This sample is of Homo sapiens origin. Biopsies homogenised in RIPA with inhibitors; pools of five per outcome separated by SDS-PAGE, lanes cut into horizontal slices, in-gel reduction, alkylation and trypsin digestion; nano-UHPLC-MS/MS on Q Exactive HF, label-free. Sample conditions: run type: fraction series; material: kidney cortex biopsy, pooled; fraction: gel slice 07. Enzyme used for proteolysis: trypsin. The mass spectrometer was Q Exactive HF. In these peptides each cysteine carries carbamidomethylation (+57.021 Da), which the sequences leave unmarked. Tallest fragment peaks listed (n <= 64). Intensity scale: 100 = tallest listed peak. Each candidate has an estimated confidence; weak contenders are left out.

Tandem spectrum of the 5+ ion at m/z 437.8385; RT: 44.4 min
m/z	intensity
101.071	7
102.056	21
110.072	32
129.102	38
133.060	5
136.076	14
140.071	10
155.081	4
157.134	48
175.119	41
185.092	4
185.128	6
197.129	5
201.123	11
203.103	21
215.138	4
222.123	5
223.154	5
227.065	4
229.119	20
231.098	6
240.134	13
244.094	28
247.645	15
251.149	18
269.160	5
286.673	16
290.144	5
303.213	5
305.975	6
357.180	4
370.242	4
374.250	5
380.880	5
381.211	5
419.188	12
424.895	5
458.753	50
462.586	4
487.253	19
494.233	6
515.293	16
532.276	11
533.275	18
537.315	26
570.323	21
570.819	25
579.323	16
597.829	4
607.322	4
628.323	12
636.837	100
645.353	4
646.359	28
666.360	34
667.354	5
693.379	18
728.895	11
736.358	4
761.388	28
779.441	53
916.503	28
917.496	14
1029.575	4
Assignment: TEKQLEAIDQLHLEYAKR (99%)
Modified residues: none
Chemical formula: C96H157N27O31
Cleavages seen: 14 of 17
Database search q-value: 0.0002
From protein: Alpha-actinin-4 (ACTN4, O43707)
Position in protein: 519-536
Species: Homo sapiens
Observed mass: 2184.156 Da
Peak annotations: 101.071 (Q immonium) | 102.056 (E immonium) | 110.072 (H immonium) | 136.076 (Y immonium) | 157.134 (int AI-CO) | 175.119 (y1+) | 185.128 (int AI) | 201.123 (int ID-CO) | 203.103 (a2+) | 223.154 (int LH-CO) | 229.119 (int ID) | 231.098 (b2+) | 244.094 (int DQ) | 251.149 (int LH) | 269.160 (y4++) | 303.213 (y2+) | 370.242 (int KQL) | 374.250 (y3+) | 424.895 (y10+++) | 458.753 (y7++) | 462.586 (y11+++) | 487.253 (b4+) | 494.233 (int DQLH) | 515.293 (y8++) | 537.315 (y4+) | 570.323 (y9-H2O++) | 570.819 (y9-NH3++) | 579.323 (y9++) | 628.323 (b16+++) | 636.837 (y10++) | 666.360 (y5+) | 693.379 (y11++) | 728.895 (y12++) | 779.441 (y6+) | 916.503 (y7+) | 1029.575 (y8+)